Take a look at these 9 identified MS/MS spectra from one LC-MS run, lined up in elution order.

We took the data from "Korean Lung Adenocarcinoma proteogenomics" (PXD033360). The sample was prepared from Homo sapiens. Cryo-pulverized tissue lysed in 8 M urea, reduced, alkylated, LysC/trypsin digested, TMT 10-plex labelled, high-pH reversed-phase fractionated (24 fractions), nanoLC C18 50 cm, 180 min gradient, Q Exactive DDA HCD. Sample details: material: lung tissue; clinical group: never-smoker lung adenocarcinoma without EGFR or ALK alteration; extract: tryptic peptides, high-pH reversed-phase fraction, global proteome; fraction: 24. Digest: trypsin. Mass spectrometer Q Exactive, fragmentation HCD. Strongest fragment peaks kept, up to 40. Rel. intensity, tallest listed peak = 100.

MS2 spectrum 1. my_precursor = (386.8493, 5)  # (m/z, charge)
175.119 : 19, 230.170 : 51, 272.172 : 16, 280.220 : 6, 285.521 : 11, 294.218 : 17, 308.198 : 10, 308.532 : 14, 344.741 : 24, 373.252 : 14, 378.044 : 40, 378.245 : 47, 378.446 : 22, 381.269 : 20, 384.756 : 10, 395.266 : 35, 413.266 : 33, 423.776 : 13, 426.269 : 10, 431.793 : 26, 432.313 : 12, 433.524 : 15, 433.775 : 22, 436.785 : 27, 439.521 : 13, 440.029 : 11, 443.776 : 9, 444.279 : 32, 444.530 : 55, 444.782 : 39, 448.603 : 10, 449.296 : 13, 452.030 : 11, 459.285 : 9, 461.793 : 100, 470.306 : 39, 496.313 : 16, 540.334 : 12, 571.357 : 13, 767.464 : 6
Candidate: [TMT6plex]-K[TMT6plex]TTTTPGRK[TMT6plex]PR
Reliability: near certain
Chemical formula: C76[13C]12H155N22[15N]3O22
Share of listed intensity explained: 46%
Observed mass: 1929.210 Da
Stretches of unproven order: P6-K9
Marked peaks:
175.119 : 19 "y_1", 230.170 : 51 "tag ion", 272.172 : 16 "y_2", 280.220 : 6 "n/a", 285.521 : 11 "n/a", 294.218 : 17 "b_1^2", 308.198 : 10 "n/a", 308.532 : 14 "n/a", 344.741 : 24 "b_2^2", 373.252 : 14 "n/a", 378.044 : 40 "n/a", 378.245 : 47 "n/a", 378.446 : 22 "n/a", 381.269 : 20 "n/a", 384.756 : 10 "y_4-17^2", 395.266 : 35 "b_3^2", 413.266 : 33 "y_5-17^2", 423.776 : 13 "n/a", 426.269 : 10 "n/a", 431.793 : 26 "n/a", 432.313 : 12 "n/a", 433.524 : 15 "n/a", 433.775 : 22 "n/a", 436.785 : 27 "b_4-18^2", 439.521 : 13 "n/a", 440.029 : 11 "n/a", 443.776 : 9 "n/a", 444.279 : 32 "n/a", 444.530 : 55 "n/a", 444.782 : 39 "n/a", 448.603 : 10 "y_10^3", 449.296 : 13 "n/a", 452.030 : 11 "n/a", 459.285 : 9 "n/a", 461.793 : 100 "y_6-17^2", 470.306 : 39 "y_6^2", 496.313 : 16 "b_5^2", 540.334 : 12 "n/a", 571.357 : 13 "y_8^2", 767.464 : 6 "n/a"

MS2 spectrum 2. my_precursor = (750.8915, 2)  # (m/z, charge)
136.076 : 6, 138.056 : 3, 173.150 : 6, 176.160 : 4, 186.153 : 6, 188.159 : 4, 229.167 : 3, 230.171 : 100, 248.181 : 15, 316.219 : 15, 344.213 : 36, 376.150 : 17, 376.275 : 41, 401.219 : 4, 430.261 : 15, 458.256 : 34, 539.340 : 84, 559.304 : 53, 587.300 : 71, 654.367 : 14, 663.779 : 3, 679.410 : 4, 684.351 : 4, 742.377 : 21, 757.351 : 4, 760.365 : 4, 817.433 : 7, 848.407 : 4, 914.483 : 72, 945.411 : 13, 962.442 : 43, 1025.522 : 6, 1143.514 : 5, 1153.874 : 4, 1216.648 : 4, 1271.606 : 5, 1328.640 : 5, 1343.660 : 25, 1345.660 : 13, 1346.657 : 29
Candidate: [TMT6plex]-NNEPYDYK[TMT6plex]
Reliability: near certain
Chemical formula: C62[13C]8H103N13[15N]2O21
Share of listed intensity explained: 81%
Observed mass: 1499.768 Da
Stretches of unproven order: none
Marked peaks:
136.076 : 6 "immonium Y", 138.056 : 3 "n/a", 173.150 : 6 "n/a", 176.160 : 4 "n/a", 186.153 : 6 "n/a", 188.159 : 4 "n/a", 229.167 : 3 "n/a", 230.171 : 100 "tag ion", 248.181 : 15 "n/a", 316.219 : 15 "a_1", 344.213 : 36 "b_1", 376.150 : 17 "int PYD", 376.275 : 41 "y_1", 401.219 : 4 "n/a", 430.261 : 15 "a_2", 458.256 : 34 "b_2", 539.340 : 84 "y_2", 559.304 : 53 "a_3", 587.300 : 71 "b_3", 654.367 : 14 "y_3", 663.779 : 3 "n/a", 679.410 : 4 "n/a", 684.351 : 4 "b_4", 742.377 : 21 "precursor-17^2", 757.351 : 4 "n/a", 760.365 : 4 "n/a", 817.433 : 7 "y_4", 848.407 : 4 "n/a", 914.483 : 72 "y_5", 945.411 : 13 "b_6-17", 962.442 : 43 "b_6", 1025.522 : 6 "y_6-18", 1143.514 : 5 "n/a", 1153.874 : 4 "n/a", 1216.648 : 4 "n/a", 1271.606 : 5 "n/a", 1328.640 : 5 "n/a", 1343.660 : 25 "n/a", 1345.660 : 13 "n/a", 1346.657 : 29 "n/a"

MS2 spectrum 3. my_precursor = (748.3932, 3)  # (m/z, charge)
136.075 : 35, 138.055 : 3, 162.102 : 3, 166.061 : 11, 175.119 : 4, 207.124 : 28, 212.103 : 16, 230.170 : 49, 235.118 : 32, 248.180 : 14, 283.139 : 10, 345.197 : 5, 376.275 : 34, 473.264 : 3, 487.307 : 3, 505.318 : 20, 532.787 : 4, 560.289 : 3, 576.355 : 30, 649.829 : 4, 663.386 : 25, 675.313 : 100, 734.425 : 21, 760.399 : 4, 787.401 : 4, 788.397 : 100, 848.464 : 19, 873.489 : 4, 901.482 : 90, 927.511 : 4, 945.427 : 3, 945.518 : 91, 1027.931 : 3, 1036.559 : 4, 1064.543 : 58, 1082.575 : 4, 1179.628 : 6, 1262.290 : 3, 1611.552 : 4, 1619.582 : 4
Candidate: [TMT6plex]-DNTDLIYPHPNASAEK[TMT6plex]
Reliability: near certain
Chemical formula: C93[13C]8H157N23[15N]2O32
Share of listed intensity explained: 93%
Observed mass: 2242.158 Da
Stretches of unproven order: N2-T3
Marked peaks:
136.075 : 35 "immonium Y", 138.055 : 3 "n/a", 162.102 : 3 "n/a", 166.061 : 11 "n/a", 175.119 : 4 "n/a", 207.124 : 28 "int PH-28", 212.103 : 16 "int PN", 230.170 : 49 "tag ion", 235.118 : 32 "int PH", 248.180 : 14 "n/a", 283.139 : 10 "int PNA", 345.197 : 5 "b_1", 376.275 : 34 "y_1", 473.264 : 3 "y_7^2", 487.307 : 3 "y_2-18", 505.318 : 20 "y_2", 532.787 : 4 "y_8-18^2", 560.289 : 3 "b_3", 576.355 : 30 "y_3", 649.829 : 4 "b_9^2", 663.386 : 25 "y_4", 675.313 : 100 "b_4", 734.425 : 21 "y_5", 760.399 : 4 "a_5", 787.401 : 4 "n/a", 788.397 : 100 "b_5", 848.464 : 19 "y_6", 873.489 : 4 "a_6", 901.482 : 90 "b_6", 927.511 : 4 "y_7-18", 945.427 : 3 "n/a", 945.518 : 91 "y_7", 1027.931 : 3 "n/a", 1036.559 : 4 "n/a", 1064.543 : 58 "b_7", 1082.575 : 4 "y_8", 1179.628 : 6 "y_9", 1262.290 : 3 "n/a", 1611.552 : 4 "n/a", 1619.582 : 4 "n/a"

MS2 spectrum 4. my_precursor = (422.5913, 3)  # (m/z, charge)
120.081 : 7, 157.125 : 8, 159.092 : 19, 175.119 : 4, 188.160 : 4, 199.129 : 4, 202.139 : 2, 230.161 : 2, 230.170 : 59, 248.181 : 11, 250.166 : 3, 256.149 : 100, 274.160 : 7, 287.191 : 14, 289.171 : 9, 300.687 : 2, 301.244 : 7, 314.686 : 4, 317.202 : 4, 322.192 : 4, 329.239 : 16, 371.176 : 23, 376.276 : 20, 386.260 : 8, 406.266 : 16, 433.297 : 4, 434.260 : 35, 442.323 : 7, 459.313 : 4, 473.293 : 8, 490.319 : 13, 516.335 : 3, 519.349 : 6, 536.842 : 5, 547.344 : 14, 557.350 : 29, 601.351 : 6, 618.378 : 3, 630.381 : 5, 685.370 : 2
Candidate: [TMT6plex]-GFLTQNK[TMT6plex]
Reliability: near certain
Chemical formula: C52[13C]8H98N12[15N]2O15
Share of listed intensity explained: 41%
Observed mass: 1264.752 Da
Stretches of unproven order: none
Marked peaks:
120.081 : 7 "immonium F", 157.125 : 8 "n/a", 159.092 : 19 "n/a", 175.119 : 4 "n/a", 188.160 : 4 "n/a", 199.129 : 4 "n/a", 202.139 : 2 "n/a", 230.161 : 2 "n/a", 230.170 : 59 "tag ion", 248.181 : 11 "n/a", 250.166 : 3 "n/a", 256.149 : 100 "n/a", 274.160 : 7 "n/a", 287.191 : 14 "b_1", 289.171 : 9 "n/a", 300.687 : 2 "n/a", 301.244 : 7 "n/a", 314.686 : 4 "n/a", 317.202 : 4 "n/a", 322.192 : 4 "n/a", 329.239 : 16 "n/a", 371.176 : 23 "n/a", 376.276 : 20 "y_1", 386.260 : 8 "n/a", 406.266 : 16 "a_2", 433.297 : 4 "n/a", 434.260 : 35 "b_2", 442.323 : 7 "n/a", 459.313 : 4 "n/a", 473.293 : 8 "y_2-17", 490.319 : 13 "y_2", 516.335 : 3 "n/a", 519.349 : 6 "a_3", 536.842 : 5 "n/a", 547.344 : 14 "b_3", 557.350 : 29 "n/a", 601.351 : 6 "y_3-17", 618.378 : 3 "y_3", 630.381 : 5 "b_4-18", 685.370 : 2 "n/a"

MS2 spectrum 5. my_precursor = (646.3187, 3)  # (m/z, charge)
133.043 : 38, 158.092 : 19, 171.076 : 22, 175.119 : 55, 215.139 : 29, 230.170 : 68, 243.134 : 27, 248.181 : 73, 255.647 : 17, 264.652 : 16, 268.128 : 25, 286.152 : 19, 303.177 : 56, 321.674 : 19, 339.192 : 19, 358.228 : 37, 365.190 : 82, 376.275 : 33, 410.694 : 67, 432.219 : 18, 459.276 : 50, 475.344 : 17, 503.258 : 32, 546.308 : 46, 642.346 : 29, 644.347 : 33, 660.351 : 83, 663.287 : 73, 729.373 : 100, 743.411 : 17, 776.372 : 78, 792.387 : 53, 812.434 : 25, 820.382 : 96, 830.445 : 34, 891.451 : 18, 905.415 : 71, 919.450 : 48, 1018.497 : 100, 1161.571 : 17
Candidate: [TMT6plex]-QTSNC[Carbamidomethyl]VLEIC[Carbamidomethyl]AEQR
Reliability: near certain
Chemical formula: C75[13C]4H134N23[15N]O28S2
Share of listed intensity explained: 66%
Observed mass: 1935.934 Da
Stretches of unproven order: none
Marked peaks:
133.043 : 38 "immonium C(cam)", 158.092 : 19 "y_1-17", 171.076 : 22 "n/a", 175.119 : 55 "y_1", 215.139 : 29 "int LE-28", 230.170 : 68 "tag ion", 243.134 : 27 "int LE", 248.181 : 73 "n/a", 255.647 : 17 "n/a", 264.652 : 16 "n/a", 268.128 : 25 "n/a", 286.152 : 19 "y_2-17", 303.177 : 56 "y_2", 321.674 : 19 "n/a", 339.192 : 19 "n/a", 358.228 : 37 "b_1", 365.190 : 82 "n/a", 376.275 : 33 "n/a", 410.694 : 67 "n/a", 432.219 : 18 "y_3", 459.276 : 50 "b_2", 475.344 : 17 "n/a", 503.258 : 32 "y_4", 546.308 : 46 "b_3", 642.346 : 29 "b_4-18", 644.347 : 33 "n/a", 660.351 : 83 "b_4", 663.287 : 73 "y_5", 729.373 : 100 "n/a", 743.411 : 17 "n/a", 776.372 : 78 "y_6", 792.387 : 53 "a_5", 812.434 : 25 "n/a", 820.382 : 96 "b_5", 830.445 : 34 "n/a", 891.451 : 18 "a_6", 905.415 : 71 "y_7", 919.450 : 48 "b_6", 1018.497 : 100 "y_8", 1161.571 : 17 "b_8"

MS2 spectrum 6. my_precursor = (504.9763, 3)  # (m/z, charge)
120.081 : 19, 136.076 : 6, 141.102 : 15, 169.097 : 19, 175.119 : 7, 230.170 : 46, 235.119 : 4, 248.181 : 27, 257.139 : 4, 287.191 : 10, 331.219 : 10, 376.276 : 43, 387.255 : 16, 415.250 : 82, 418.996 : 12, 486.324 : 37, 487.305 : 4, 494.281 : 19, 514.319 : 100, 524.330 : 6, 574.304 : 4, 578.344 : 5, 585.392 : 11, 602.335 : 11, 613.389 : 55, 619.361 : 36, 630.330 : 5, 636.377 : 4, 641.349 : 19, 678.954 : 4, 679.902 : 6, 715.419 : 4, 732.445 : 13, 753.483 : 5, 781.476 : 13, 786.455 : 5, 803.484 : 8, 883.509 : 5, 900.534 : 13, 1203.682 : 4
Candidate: [TMT6plex]-GQVVPALNEK[TMT6plex]
Reliability: near certain
Chemical formula: C62[13C]8H119N15[15N]2O19
Share of listed intensity explained: 77%
Observed mass: 1511.907 Da
Stretches of unproven order: N8-E9
Marked peaks:
120.081 : 19 "n/a", 136.076 : 6 "n/a", 141.102 : 15 "int PA-28", 169.097 : 19 "int PA", 175.119 : 7 "n/a", 230.170 : 46 "tag ion", 235.119 : 4 "n/a", 248.181 : 27 "n/a", 257.139 : 4 "n/a", 287.191 : 10 "b_1", 331.219 : 10 "n/a", 376.276 : 43 "y_1", 387.255 : 16 "a_2", 415.250 : 82 "b_2", 418.996 : 12 "n/a", 486.324 : 37 "a_3", 487.305 : 4 "y_2-18", 494.281 : 19 "n/a", 514.319 : 100 "b_3", 524.330 : 6 "n/a", 574.304 : 4 "n/a", 578.344 : 5 "n/a", 585.392 : 11 "a_4", 602.335 : 11 "y_3-17", 613.389 : 55 "b_4", 619.361 : 36 "y_3", 630.330 : 5 "n/a", 636.377 : 4 "n/a", 641.349 : 19 "n/a", 678.954 : 4 "n/a", 679.902 : 6 "n/a", 715.419 : 4 "y_4-17", 732.445 : 13 "y_4", 753.483 : 5 "a_6", 781.476 : 13 "b_6", 786.455 : 5 "y_5-17", 803.484 : 8 "y_5", 883.509 : 5 "y_6-17", 900.534 : 13 "y_6", 1203.682 : 4 "n/a"

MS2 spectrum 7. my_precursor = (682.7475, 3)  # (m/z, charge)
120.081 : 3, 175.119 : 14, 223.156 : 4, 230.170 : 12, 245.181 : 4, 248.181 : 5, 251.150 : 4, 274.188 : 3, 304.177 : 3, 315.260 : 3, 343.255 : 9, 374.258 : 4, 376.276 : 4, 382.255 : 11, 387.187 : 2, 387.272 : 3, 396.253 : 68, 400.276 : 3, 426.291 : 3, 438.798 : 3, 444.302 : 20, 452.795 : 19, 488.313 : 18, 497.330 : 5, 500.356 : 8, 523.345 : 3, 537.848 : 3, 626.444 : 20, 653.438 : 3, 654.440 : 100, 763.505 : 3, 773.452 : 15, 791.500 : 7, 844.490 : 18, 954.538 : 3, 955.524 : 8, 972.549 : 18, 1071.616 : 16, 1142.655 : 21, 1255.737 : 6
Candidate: [TMT6plex]-LTPLHLAVQAGSEIIVR
Reliability: near certain
Chemical formula: C90[13C]4H161N24[15N]O25
Share of listed intensity explained: 90%
Observed mass: 2045.221 Da
Stretches of unproven order: P3-L4, G11-E13
Marked peaks:
120.081 : 3 "n/a", 175.119 : 14 "y_1", 223.156 : 4 "int LH-28", 230.170 : 12 "tag ion", 245.181 : 4 "n/a", 248.181 : 5 "n/a", 251.150 : 4 "int LH", 274.188 : 3 "y_2", 304.177 : 3 "n/a", 315.260 : 3 "a_1", 343.255 : 9 "b_1", 374.258 : 4 "n/a", 376.276 : 4 "n/a", 382.255 : 11 "n/a", 387.187 : 2 "int GSEI", 387.272 : 3 "y_3", 396.253 : 68 "b_5^2", 400.276 : 3 "n/a", 426.291 : 3 "b_2-18", 438.798 : 3 "n/a", 444.302 : 20 "b_2", 452.795 : 19 "b_6^2", 488.313 : 18 "b_7^2", 497.330 : 5 "n/a", 500.356 : 8 "y_4", 523.345 : 3 "b_3-18", 537.848 : 3 "b_8^2", 626.444 : 20 "a_4", 653.438 : 3 "n/a", 654.440 : 100 "b_4", 763.505 : 3 "a_5", 773.452 : 15 "y_7", 791.500 : 7 "b_5", 844.490 : 18 "y_8", 954.538 : 3 "y_9-18", 955.524 : 8 "y_9-17", 972.549 : 18 "y_9", 1071.616 : 16 "y_10", 1142.655 : 21 "y_11", 1255.737 : 6 "y_12"

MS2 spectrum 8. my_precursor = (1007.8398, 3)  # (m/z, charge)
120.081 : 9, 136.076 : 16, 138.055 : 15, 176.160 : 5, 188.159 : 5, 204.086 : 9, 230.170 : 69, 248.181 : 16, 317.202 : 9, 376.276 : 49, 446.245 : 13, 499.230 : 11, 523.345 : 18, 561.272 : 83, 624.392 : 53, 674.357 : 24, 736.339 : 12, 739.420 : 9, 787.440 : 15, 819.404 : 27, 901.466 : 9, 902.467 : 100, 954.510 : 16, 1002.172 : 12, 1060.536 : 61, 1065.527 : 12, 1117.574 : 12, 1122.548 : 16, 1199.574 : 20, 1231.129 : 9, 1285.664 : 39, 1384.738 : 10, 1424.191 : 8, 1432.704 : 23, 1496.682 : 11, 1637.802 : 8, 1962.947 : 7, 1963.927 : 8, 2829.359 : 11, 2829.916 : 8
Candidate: [TMT6plex]-SEDLLDYGPFRDVPAYSQDTFK[TMT6plex]
Reliability: very likely
Chemical formula: C132[13C]8H207N29[15N]2O43
Share of listed intensity explained: 82%
Observed mass: 3020.498 Da
Stretches of unproven order: P9-D12, P14-A15, S17-Q18
Marked peaks:
120.081 : 9 "immonium F", 136.076 : 16 "immonium Y", 138.055 : 15 "n/a", 176.160 : 5 "n/a", 188.159 : 5 "n/a", 204.086 : 9 "n/a", 230.170 : 69 "tag ion", 248.181 : 16 "n/a", 317.202 : 9 "b_1", 376.276 : 49 "y_1", 446.245 : 13 "b_2", 499.230 : 11 "n/a", 523.345 : 18 "y_2", 561.272 : 83 "b_3", 624.392 : 53 "y_3", 674.357 : 24 "b_4", 736.339 : 12 "n/a", 739.420 : 9 "y_4", 787.440 : 15 "b_5", 819.404 : 27 "b_12^2", 901.466 : 9 "n/a", 902.467 : 100 "b_6", 954.510 : 16 "y_6", 1002.172 : 12 "precursor-17^3", 1060.536 : 61 "y_16^2", 1065.527 : 12 "b_7", 1117.574 : 12 "y_7", 1122.548 : 16 "b_8", 1199.574 : 20 "b_19^2", 1231.129 : 9 "y_19^2", 1285.664 : 39 "y_9", 1384.738 : 10 "y_10", 1424.191 : 8 "n/a", 1432.704 : 23 "n/a", 1496.682 : 11 "n/a", 1637.802 : 8 "b_12", 1962.947 : 7 "n/a", 1963.927 : 8 "n/a", 2829.359 : 11 "n/a", 2829.916 : 8 "n/a"

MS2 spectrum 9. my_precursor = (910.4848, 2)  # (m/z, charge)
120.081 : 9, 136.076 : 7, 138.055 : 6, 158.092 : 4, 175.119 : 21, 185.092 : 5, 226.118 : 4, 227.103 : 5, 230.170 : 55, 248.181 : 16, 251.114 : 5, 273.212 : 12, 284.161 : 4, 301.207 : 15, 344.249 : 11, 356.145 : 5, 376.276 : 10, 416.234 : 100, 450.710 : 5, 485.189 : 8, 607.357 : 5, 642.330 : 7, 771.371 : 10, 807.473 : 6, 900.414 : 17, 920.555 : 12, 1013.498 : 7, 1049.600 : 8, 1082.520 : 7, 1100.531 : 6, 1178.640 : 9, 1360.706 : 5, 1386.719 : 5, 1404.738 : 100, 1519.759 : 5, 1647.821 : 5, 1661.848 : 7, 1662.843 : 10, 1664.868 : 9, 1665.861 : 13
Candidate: [TMT6plex]-ADPEEELSLTFALR
Reliability: near certain
Chemical formula: C78[13C]4H131N18[15N]O27
Share of listed intensity explained: 78%
Observed mass: 1818.955 Da
Stretches of unproven order: P3-E4, T10-L13
Marked peaks:
120.081 : 9 "immonium F", 136.076 : 7 "n/a", 138.055 : 6 "n/a", 158.092 : 4 "y_1-17", 175.119 : 21 "y_1", 185.092 : 5 "n/a", 226.118 : 4 "n/a", 227.103 : 5 "int PE", 230.170 : 55 "tag ion", 248.181 : 16 "n/a", 251.114 : 5 "n/a", 273.212 : 12 "a_1", 284.161 : 4 "n/a", 301.207 : 15 "b_1", 344.249 : 11 "n/a", 356.145 : 5 "int PEE", 376.276 : 10 "n/a", 416.234 : 100 "b_2", 450.710 : 5 "n/a", 485.189 : 8 "int PEEE", 607.357 : 5 "y_5", 642.330 : 7 "b_4", 771.371 : 10 "b_5", 807.473 : 6 "y_7", 900.414 : 17 "b_6", 920.555 : 12 "y_8", 1013.498 : 7 "b_7", 1049.600 : 8 "y_9", 1082.520 : 7 "b_8-18", 1100.531 : 6 "b_8", 1178.640 : 9 "y_10", 1360.706 : 5 "n/a", 1386.719 : 5 "y_12-18", 1404.738 : 100 "y_12", 1519.759 : 5 "y_13", 1647.821 : 5 "n/a", 1661.848 : 7 "n/a", 1662.843 : 10 "n/a", 1664.868 : 9 "n/a", 1665.861 : 13 "n/a"